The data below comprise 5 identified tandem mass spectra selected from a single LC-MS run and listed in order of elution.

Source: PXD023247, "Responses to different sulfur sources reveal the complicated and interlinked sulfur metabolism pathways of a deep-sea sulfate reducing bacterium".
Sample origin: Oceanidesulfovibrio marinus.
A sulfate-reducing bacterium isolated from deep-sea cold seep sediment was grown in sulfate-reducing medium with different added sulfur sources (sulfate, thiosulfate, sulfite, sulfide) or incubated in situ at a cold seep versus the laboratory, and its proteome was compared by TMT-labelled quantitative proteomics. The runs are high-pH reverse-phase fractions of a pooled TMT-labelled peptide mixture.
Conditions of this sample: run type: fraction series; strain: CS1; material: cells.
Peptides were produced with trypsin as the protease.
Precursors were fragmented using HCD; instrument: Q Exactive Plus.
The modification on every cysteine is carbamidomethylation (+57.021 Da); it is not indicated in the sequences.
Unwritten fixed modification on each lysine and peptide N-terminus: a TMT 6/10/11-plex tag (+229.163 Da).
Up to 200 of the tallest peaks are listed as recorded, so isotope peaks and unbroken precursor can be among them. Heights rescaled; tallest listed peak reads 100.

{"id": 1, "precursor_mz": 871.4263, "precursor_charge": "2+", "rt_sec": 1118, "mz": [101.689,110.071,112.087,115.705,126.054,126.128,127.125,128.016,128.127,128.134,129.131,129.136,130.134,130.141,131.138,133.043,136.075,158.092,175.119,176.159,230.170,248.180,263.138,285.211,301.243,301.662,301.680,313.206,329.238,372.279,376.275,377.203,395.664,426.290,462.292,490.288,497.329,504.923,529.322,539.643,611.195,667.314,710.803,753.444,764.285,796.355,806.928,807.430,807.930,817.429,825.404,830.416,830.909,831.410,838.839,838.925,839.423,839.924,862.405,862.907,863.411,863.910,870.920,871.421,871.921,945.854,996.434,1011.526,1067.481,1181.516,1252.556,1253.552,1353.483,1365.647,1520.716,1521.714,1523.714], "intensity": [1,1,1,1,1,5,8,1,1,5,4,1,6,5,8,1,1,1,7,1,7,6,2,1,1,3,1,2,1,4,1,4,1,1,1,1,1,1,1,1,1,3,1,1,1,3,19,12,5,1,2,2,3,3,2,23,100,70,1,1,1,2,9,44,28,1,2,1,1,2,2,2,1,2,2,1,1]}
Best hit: M(ox)IANAAEESGNYAR
Certainty: fairly confident, 90%
Modified residues: oxidation on M1; Elemental formula: C69[13C]4H117N20[15N]O26S; Species: Oceanidesulfovibrio marinus
Peak annotations: R-NH3 immonium = 112.09; tag reporter = 126.13; tag reporter = 127.13; tag reporter = 128.13; tag reporter = 128.13; tag reporter = 129.13; tag reporter = 129.14; tag reporter = 130.13; tag reporter = 130.14; tag reporter = 131.14; Y immonium = 136.08; y1-NH3 = 158.09; y1 = 175.12; cleaved tag = 230.17; b1 = 377.20; b2-CH4SO = 426.29; a2 = 462.29; b2 = 490.29; b3-CH4SO = 497.33; y6 = 667.31; b6-CH4SO = 753.44; y7 = 796.36; p-CH4SO^2 = 839.42; p-CH4SO^2 iso1 = 839.92; p-H2O^2 = 862.41; p-H2O^2 iso1 = 862.91; p-H2O^2 iso2 = 863.41; p-H2O^2 iso3 = 863.91; p^2 = 871.42; p^2 iso1 = 871.92; y9 = 996.43; b8-CH4SO = 1011.53; y10 = 1067.48; y11 = 1181.52; y12 = 1252.56; y12 iso1 = 1253.55; y13 = 1365.65

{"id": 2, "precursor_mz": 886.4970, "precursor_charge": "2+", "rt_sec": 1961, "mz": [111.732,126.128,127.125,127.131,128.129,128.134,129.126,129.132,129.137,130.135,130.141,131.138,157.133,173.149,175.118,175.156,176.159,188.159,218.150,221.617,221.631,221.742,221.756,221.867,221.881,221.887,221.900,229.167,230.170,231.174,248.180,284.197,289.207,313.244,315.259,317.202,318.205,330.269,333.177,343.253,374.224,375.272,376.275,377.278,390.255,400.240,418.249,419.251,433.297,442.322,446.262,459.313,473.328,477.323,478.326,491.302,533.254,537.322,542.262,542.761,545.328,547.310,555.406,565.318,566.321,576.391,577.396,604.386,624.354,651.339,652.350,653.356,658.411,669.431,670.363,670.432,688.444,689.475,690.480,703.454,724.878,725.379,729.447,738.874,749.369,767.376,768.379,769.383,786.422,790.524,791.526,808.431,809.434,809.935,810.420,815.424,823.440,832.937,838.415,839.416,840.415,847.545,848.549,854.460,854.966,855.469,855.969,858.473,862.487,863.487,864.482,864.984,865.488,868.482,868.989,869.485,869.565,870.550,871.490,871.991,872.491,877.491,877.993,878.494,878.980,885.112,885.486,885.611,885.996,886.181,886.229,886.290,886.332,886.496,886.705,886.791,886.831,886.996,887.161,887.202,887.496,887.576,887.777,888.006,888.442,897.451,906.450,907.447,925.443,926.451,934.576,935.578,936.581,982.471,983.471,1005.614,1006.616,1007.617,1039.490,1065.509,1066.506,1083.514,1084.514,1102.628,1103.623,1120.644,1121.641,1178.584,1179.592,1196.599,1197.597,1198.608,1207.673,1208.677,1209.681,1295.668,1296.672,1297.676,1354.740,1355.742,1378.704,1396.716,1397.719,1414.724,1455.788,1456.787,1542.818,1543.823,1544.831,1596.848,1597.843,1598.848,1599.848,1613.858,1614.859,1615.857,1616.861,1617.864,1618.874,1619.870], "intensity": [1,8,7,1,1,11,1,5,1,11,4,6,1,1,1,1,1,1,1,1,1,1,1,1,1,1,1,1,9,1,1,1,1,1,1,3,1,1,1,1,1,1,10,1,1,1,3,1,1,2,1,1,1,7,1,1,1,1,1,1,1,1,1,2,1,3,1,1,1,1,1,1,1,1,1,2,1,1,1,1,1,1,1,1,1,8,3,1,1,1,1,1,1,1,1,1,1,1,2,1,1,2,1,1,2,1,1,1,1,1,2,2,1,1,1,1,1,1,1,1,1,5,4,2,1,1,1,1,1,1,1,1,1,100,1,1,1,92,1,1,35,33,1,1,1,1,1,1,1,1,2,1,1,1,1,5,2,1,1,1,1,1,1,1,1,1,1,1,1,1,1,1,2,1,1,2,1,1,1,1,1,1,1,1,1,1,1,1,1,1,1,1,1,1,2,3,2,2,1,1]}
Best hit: STFSDASGTLVTK
Certainty: confident, 99%
Modified residues: only the fixed ones; Elemental formula: C72[13C]8H132N16[15N]2O26
Peak annotations: tag reporter = 126.13; tag reporter = 127.13; tag reporter = 127.13; tag reporter = 128.13; tag reporter = 128.13; tag reporter = 129.13; tag reporter = 129.13; tag reporter = 129.14; tag reporter = 130.14; tag reporter = 130.14; tag reporter = 131.14; cleaved tag = 230.17; cleaved tag iso1 = 231.17; a1 = 289.21; b1 = 317.20; b1 iso1 = 318.21; y1 = 376.28; y1 iso1 = 377.28; a2 = 390.26; b2-H2O = 400.24; b2 = 418.25; b2 iso1 = 419.25; y2-H2O = 459.31; y2 = 477.32; y2 iso1 = 478.33; a3 = 537.32; b3-H2O = 547.31; b3 = 565.32; b3 iso1 = 566.32; y3 = 576.39; y3 iso1 = 577.40; a4 = 624.35; b4 = 652.35; b4 iso1 = 653.36; y4 = 689.48; y4 iso1 = 690.48; b5-H2O = 749.37; b5 = 767.38; b5 iso1 = 768.38; b5 iso2 = 769.38; y5 = 790.52; y5 iso1 = 791.53; a6 = 810.42; b6 = 838.42; b6 iso1 = 839.42; b6 iso2 = 840.42; y6 = 847.55; y6 iso1 = 848.55; p-H2O^2 = 877.49; p-H2O^2 iso1 = 877.99; p-H2O^2 iso2 = 878.49; p^2 = 886.50; a7 = 897.45; b7 = 925.44; b7 iso1 = 926.45; y7 = 934.58; y7 iso1 = 935.58; y7 iso2 = 936.58; b8 = 982.47; b8 iso1 = 983.47; y8 = 1005.61; y8 iso1 = 1006.62; y8 iso2 = 1007.62; b9-H2O = 1065.51; b9-H2O iso1 = 1066.51; b9 = 1083.51; b9 iso1 = 1084.51; y9-H2O = 1102.63; y9-NH3 = 1103.62; y9 = 1120.64; y9 iso1 = 1121.64; b10-H2O = 1178.58; b10-H2O iso1 = 1179.59; b10 = 1196.60; b10 iso1 = 1197.60; b10 iso2 = 1198.61; y10 = 1207.67; y10 iso1 = 1208.68; y10 iso2 = 1209.68; b11 = 1295.67; b11 iso1 = 1296.67; b11 iso2 = 1297.68; y11 = 1354.74; y11 iso1 = 1355.74; b12-H2O = 1378.70; b12 = 1396.72; b12 iso1 = 1397.72; y12 = 1455.79; y12 iso1 = 1456.79

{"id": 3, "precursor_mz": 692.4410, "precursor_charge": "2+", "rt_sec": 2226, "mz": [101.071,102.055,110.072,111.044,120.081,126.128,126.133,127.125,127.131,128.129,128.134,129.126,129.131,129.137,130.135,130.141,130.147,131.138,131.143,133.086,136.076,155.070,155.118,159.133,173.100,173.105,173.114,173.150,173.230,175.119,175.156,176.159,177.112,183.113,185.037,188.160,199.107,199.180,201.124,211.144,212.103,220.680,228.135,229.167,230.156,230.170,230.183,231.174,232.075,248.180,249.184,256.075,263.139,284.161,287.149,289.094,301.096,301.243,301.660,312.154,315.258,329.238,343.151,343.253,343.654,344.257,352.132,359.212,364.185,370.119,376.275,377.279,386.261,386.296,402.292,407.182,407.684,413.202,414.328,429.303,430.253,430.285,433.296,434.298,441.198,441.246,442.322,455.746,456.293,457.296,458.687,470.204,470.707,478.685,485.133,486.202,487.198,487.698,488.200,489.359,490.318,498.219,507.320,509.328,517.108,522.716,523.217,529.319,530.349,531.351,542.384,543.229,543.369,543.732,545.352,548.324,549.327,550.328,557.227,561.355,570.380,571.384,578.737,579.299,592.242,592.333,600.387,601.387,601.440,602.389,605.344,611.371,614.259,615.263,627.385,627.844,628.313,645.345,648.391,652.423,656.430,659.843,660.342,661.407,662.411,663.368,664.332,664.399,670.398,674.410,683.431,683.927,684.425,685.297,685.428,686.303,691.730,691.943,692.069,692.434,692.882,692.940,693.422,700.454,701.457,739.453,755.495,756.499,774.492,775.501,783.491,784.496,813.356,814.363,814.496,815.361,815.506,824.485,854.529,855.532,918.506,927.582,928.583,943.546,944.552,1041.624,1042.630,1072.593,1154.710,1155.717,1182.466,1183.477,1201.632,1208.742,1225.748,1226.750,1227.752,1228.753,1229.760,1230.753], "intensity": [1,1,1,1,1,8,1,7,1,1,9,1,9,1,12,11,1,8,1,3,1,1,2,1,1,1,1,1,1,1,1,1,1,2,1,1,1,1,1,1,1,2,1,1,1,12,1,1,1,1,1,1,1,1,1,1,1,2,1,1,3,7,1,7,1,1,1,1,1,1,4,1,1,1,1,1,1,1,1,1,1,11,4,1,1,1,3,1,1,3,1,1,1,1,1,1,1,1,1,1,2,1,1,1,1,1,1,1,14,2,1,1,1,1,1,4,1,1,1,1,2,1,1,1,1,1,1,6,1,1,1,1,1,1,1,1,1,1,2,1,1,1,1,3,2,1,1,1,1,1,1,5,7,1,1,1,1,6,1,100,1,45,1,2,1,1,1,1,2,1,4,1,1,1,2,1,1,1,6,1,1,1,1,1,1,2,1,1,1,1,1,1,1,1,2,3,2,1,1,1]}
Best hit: LNLNVAPGK
Certainty: confident, 99%
Modified residues: only the fixed ones; Elemental formula: C57[13C]8H112N14[15N]2O16; Species: Oceanidesulfovibrio marinus
Peak annotations: tag reporter = 126.13; tag reporter = 126.13; tag reporter = 127.13; tag reporter = 127.13; tag reporter = 128.13; tag reporter = 128.13; tag reporter = 129.13; tag reporter = 129.13; tag reporter = 129.14; tag reporter = 130.14; tag reporter = 130.14; tag reporter = 130.15; tag reporter = 131.14; tag reporter = 131.14; int NL = 228.14; cleaved tag = 230.17; cleaved tag iso1 = 231.17; a1 = 315.26; b1 = 343.25; b1 iso1 = 344.26; y1 = 376.28; y1 iso1 = 377.28; a2 = 429.30; y2 = 433.30; y2 iso1 = 434.30; int NLNV = 441.25; b2 = 457.30; y3 = 530.35; y3 iso1 = 531.35; a3 = 542.38; b3 = 570.38; b3 iso1 = 571.38; y4 = 601.39; y4 iso1 = 602.39; a4 = 656.43; p-H2O^2 = 683.43; p-NH3^2 = 683.93; b4 = 684.43; b4 iso1 = 685.43; p^2 = 692.43; p^2 iso1 = 692.94; y5 = 700.45; y5 iso1 = 701.46; a5 = 755.50; a5 iso1 = 756.50; b5 = 783.49; b5 iso1 = 784.50; y6 = 814.50; y6 iso1 = 815.51; b6 = 854.53; b6 iso1 = 855.53; y7 = 927.58; y7 iso1 = 928.58; y8 = 1041.62; y8 iso1 = 1042.63

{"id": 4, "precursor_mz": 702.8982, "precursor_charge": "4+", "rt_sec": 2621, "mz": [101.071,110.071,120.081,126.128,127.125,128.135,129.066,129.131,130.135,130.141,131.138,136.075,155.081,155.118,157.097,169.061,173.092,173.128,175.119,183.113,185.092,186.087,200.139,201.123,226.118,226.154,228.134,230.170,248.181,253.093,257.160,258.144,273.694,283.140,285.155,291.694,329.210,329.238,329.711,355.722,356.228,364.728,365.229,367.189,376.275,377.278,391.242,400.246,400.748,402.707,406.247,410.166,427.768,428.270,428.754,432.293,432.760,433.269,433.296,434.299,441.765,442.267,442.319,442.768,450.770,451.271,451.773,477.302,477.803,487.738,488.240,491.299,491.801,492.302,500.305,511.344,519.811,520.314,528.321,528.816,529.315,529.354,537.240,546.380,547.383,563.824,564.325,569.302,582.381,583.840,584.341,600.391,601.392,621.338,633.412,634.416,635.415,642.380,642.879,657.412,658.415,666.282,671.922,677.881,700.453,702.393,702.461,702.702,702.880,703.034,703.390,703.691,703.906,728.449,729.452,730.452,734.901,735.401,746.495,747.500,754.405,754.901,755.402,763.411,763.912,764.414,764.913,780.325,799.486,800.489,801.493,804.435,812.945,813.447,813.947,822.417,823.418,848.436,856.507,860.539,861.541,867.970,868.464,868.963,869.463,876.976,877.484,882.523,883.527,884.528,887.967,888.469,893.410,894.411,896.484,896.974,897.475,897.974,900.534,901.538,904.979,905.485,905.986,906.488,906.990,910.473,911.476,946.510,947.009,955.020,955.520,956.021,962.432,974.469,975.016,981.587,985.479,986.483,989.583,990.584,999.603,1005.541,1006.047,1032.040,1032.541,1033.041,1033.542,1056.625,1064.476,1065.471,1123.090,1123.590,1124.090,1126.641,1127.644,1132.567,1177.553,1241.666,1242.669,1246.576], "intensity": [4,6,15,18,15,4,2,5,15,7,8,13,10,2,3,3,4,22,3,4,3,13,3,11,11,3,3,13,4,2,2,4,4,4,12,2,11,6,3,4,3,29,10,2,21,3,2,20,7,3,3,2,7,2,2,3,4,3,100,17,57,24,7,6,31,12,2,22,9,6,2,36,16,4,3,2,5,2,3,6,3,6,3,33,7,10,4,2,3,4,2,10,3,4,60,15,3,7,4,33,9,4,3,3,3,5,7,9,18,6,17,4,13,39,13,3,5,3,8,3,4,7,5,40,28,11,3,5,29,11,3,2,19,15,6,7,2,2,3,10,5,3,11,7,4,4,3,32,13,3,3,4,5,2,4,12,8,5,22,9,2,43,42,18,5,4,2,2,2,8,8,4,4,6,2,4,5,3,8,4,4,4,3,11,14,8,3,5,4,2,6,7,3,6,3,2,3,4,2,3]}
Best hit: VLSAGAATVGQVGNLDHENISLGK
Certainty: confident, 99%
Modified residues: only the fixed ones; Elemental formula: C116[13C]8H208N32[15N]2O39; Species: Oceanidesulfovibrio marinus
Peak annotations: Q immonium = 101.07; H immonium = 110.07; tag reporter = 126.13; tag reporter = 127.13; tag reporter = 128.14; int AG = 129.07; tag reporter = 129.13; tag reporter = 130.14; tag reporter = 130.14; tag reporter = 131.14; int AT-H2O = 155.08; int VG = 157.10; int AT = 173.09; int LS-CO = 173.13; int LS-H2O = 183.11; int GQ = 186.09; int QV-CO = 200.14; int LS = 201.12; int QV = 228.13; cleaved tag = 230.17; int DH = 253.09; int TVG = 258.14; y3^2 = 273.69; int VGQ = 285.16; b1 = 329.24; y1 = 376.28; y1 iso1 = 377.28; y2 = 433.30; y2 iso1 = 434.30; b2 = 442.32; b3-H2O = 511.34; b3 = 529.35; y3 = 546.38; y3 iso1 = 547.38; y8^2 = 563.82; y8^2 iso1 = 564.33; b4-H2O = 582.38; b4 = 600.39; b4 iso1 = 601.39; y9^2 = 621.34; y4 = 633.41; y4 iso1 = 634.42; y4 iso2 = 635.42; b5 = 657.41; b5 iso1 = 658.42; y10^2 = 677.88; a6 = 700.45; b6 = 728.45; b6 iso1 = 729.45; b6 iso2 = 730.45; y11^2 = 734.90; y11^2 iso1 = 735.40; y5 = 746.50; y5 iso1 = 747.50; y12-H2O^2 = 754.41; y12-NH3^2 = 754.90; y12-NH3^2 iso1 = 755.40; y12^2 = 763.41; y12^2 iso1 = 763.91; y12^2 iso2 = 764.41; y12^2 iso3 = 764.91; b7 = 799.49; b7 iso1 = 800.49; b7 iso2 = 801.49; y13-NH3^2 = 804.44; y13^2 = 812.95; y13^2 iso1 = 813.45; y13^2 iso2 = 813.95; y6 = 860.54; y6 iso1 = 861.54; y14-H2O^2 = 867.97; y14-NH3^2 = 868.46; y14-NH3^2 iso1 = 868.96; y14-NH3^2 iso2 = 869.46; y14^2 = 876.98; y14^2 iso1 = 877.48; b8-H2O = 882.52; b8-H2O iso1 = 883.53; b8-H2O iso2 = 884.53; y15-H2O^2 = 896.48; y15-NH3^2 = 896.97; y15-NH3^2 iso1 = 897.48; y15-NH3^2 iso2 = 897.97; b8 = 900.53; b8 iso1 = 901.54; y15^2 = 905.49; y15^2 iso1 = 905.99; y15^2 iso2 = 906.49; y15^2 iso3 = 906.99; y16-NH3^2 = 946.51; y16-NH3^2 iso1 = 947.01; y16^2 = 955.02; y16^2 iso1 = 955.52; y16^2 iso2 = 956.02; b18^2 = 975.02; b9-H2O = 981.59; y7 = 989.58; y7 iso1 = 990.58; b9 = 999.60; y17^2 = 1005.54; y17^2 iso1 = 1006.05; b19^2 = 1032.04; b19^2 iso1 = 1032.54; b19^2 iso2 = 1033.04; b19^2 iso3 = 1033.54; b10 = 1056.63; b21-H2O^2 = 1123.09; b21-H2O^2 iso1 = 1123.59; b21-H2O^2 iso2 = 1124.09; y8 = 1126.64; y8 iso1 = 1127.64; y9 = 1241.67; y9 iso1 = 1242.67

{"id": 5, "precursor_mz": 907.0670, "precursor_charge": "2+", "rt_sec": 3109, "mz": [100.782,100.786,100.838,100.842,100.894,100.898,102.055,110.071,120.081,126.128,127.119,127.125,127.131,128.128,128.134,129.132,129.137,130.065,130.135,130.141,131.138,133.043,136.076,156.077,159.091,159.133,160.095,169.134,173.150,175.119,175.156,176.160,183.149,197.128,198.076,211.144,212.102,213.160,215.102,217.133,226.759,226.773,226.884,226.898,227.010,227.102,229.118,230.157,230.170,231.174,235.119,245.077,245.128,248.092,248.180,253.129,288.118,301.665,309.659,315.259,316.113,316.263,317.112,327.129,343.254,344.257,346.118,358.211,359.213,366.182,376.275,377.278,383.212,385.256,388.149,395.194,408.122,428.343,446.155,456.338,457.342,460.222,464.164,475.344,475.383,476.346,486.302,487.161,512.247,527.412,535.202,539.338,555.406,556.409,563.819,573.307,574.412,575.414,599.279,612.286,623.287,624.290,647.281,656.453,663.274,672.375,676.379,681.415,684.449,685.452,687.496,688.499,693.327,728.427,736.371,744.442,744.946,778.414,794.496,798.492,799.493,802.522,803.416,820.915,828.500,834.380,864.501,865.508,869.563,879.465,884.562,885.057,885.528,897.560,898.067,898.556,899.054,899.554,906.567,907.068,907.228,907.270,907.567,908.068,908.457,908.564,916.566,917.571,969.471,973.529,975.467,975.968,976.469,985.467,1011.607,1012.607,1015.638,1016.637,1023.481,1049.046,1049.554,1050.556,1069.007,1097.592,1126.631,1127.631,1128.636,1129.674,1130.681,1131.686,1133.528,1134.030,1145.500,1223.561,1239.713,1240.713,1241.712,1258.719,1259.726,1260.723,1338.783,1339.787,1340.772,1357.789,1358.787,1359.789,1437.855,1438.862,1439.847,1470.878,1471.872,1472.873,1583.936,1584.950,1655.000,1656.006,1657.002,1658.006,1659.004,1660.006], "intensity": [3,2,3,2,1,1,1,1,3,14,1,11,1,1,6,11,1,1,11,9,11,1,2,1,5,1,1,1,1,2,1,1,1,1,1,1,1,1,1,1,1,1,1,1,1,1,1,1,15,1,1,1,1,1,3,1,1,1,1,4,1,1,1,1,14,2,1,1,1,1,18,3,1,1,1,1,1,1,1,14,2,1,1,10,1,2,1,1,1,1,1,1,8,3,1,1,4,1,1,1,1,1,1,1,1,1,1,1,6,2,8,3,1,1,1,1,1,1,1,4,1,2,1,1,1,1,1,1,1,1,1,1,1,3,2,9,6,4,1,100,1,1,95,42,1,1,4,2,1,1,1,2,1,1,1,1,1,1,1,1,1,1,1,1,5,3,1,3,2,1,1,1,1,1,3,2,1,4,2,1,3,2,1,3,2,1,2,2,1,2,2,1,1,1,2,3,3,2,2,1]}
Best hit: LLVENVNDLVVK
Certainty: confident, 99%
Modified residues: only the fixed ones; Elemental formula: C77[13C]8H147N17[15N]2O23
Peak annotations: E immonium = 102.06; tag reporter = 126.13; tag reporter = 127.12; tag reporter = 127.13; tag reporter = 127.13; tag reporter = 128.13; tag reporter = 128.13; tag reporter = 129.13; tag reporter = 129.14; tag reporter = 130.14; tag reporter = 130.14; tag reporter = 131.14; int LV = 213.16; int VE = 229.12; cleaved tag = 230.17; cleaved tag iso1 = 231.17; a1 = 315.26; a1 iso1 = 316.26; b1 = 343.25; b1 iso1 = 344.26; y1 = 376.28; y1 iso1 = 377.28; a2 = 428.34; b2 = 456.34; b2 iso1 = 457.34; y2 = 475.34; y2 iso1 = 476.35; a3 = 527.41; b3 = 555.41; b3 iso1 = 556.41; y3 = 574.41; y3 iso1 = 575.41; a4 = 656.45; b4 = 684.45; b4 iso1 = 685.45; y4 = 687.50; y4 iso1 = 688.50; b5 = 798.49; b5 iso1 = 799.49; y5 = 802.52; a6 = 869.56; b6 = 897.56; p-NH3^2 = 898.56; p-NH3^2 iso1 = 899.05; p-NH3^2 iso2 = 899.55; p^2 = 907.07; p^2 iso1 = 907.57; p^2 iso2 = 908.07; p^2 iso3 = 908.56; y6 = 916.57; y6 iso1 = 917.57; b7 = 1011.61; b7 iso1 = 1012.61; y7 = 1015.64; y7 iso1 = 1016.64; b8 = 1126.63; b8 iso1 = 1127.63; b8 iso2 = 1128.64; y8 = 1129.67; y8 iso1 = 1130.68; y8 iso2 = 1131.69; b9 = 1239.71; b9 iso1 = 1240.71; b9 iso2 = 1241.71; y9 = 1258.72; y9 iso1 = 1259.73; y9 iso2 = 1260.72; b10 = 1338.78; b10 iso1 = 1339.79; y10-NH3 = 1340.77; y10 = 1357.79; y10 iso1 = 1358.79; y10 iso2 = 1359.79; b11 = 1437.86; b11 iso1 = 1438.86; y11 = 1470.88; y11 iso1 = 1471.87; y11 iso2 = 1472.87